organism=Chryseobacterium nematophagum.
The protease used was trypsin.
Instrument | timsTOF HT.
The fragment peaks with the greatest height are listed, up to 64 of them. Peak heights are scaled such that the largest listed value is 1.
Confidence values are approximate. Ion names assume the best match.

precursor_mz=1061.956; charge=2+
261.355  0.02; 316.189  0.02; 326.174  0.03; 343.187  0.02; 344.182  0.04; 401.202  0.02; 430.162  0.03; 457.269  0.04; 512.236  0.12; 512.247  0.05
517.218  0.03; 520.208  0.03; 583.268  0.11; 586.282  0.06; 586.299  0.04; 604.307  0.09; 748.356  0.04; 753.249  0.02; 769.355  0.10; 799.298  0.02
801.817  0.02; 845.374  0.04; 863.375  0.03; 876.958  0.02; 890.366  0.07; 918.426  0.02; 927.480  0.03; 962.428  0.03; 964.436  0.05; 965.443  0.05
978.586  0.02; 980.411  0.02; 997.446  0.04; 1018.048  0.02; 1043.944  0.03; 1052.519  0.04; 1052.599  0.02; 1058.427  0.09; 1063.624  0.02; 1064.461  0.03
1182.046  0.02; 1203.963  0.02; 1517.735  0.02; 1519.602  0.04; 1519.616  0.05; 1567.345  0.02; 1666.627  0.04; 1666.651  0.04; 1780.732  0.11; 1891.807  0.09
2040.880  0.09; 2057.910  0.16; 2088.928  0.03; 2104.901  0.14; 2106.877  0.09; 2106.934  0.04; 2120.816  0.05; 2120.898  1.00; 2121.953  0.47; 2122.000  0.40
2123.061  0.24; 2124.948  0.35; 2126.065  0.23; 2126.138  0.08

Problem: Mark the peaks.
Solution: 512.236 y4, 583.268 y5, 769.355 y6, 1058.427 y8, 604.307 b5, 890.366 y15++, 586.282 b5-H2O, 965.443 b9 M+1, 964.436 b9, 457.269 b4, 997.446 y17++, 845.374 b8-H2O, 1666.627 y14, 748.356 b7, 1519.602 y13, 344.182 b3, 326.174 b3-H2O, 863.375 b8, 316.189 a3

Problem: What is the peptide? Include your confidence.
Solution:
#1 ETILM[Oxidation]GSDTTC[Carbamidomethyl]EWASDYK (very high, 99%)

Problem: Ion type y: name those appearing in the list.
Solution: y4, y5, y6, y8, y13, y14, y15 and y17.

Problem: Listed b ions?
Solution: b3, b4, b5, b7, b8 and b9.

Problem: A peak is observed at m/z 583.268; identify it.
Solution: Identity of m/z 583.268: y5 - the last 5 residues (ASDYK), charge 1+.

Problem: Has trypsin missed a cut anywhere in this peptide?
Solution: No missed sites.